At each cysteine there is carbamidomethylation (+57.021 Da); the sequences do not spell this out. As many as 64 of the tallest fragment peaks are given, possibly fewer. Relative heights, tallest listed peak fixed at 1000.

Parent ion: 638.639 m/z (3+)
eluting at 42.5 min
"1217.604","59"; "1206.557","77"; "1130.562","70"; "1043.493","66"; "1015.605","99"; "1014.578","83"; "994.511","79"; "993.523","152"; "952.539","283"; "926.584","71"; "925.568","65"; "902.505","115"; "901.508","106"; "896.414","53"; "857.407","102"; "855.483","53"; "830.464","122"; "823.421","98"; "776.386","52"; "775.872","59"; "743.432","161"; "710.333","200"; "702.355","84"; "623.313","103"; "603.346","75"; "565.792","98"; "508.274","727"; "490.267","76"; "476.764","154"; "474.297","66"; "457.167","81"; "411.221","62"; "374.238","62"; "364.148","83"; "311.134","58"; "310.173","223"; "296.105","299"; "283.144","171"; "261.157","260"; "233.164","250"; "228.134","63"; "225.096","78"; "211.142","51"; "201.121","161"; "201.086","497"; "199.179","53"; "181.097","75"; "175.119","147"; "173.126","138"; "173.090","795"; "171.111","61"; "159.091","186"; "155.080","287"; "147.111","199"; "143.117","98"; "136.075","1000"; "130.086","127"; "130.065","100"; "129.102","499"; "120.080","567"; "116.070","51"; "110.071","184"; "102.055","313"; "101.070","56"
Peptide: AEYFWSHGLISDPTYK 99%
Modifications: none
Formula: C91H124N20O26
Matched intensity: 65%
Measured neutral mass: 1912.895 Da
Order taken from the database: A1-E2, G8-L9
Ion assignments: 102.055 is imm. E, 110.071 is imm. H, 120.080 is imm. F, 129.102 is y1-H2O, 130.086 is y1-NH3, 136.075 is imm. Y, 143.117 is internal GL-CO, 147.111 is y1, 159.091 is imm. W, 171.111 is internal GL, 173.090 is a2, 173.126 is internal IS-CO, 201.086 is b2, 201.121 is internal IS, 225.096 is internal SH, 310.173 is y2, 364.148 is b3, 411.221 is y3, 490.267 is y4-H2O, 508.274 is y4, 565.792 is y10^2, 623.313 is y5, 702.355 is y12^2, 710.333 is y6, 775.872 is y13^2, 823.421 is y7, 857.407 is y14^2, 993.523 is y9, 1130.562 is y10, 1217.604 is y11

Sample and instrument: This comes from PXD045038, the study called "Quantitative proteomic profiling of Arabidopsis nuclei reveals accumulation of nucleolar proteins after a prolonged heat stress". The biological source of the sample is Arabidopsis thaliana. The study asks how heat stress changes the nuclear proteome of Arabidopsis seedlings. Nuclei were isolated from 15-day-old Col-0 seedlings at 22 °C, after 37 °C for 4 h or 24 h, and after 24 h recovery at 22 °C, with three biological replicates each, and analysed by label-free quantification. Percoll-gradient nuclei isolation from seedlings; nuclear proteins stacked in SDS-PAGE gel, in-gel trypsin digestion; nanoAcquity nanoLC coupled to Q Exactive Plus, data-dependent acquisition, label-free XIC quantification (Proline). Recorded for this sample: strain: Col-0; material: seedling nuclei; time: 15-day-old seedlings; medium: MS medium with 1% sucrose; extract: nuclear protein extract. Digestion protease: trypsin. Source instrument: Q Exactive Plus.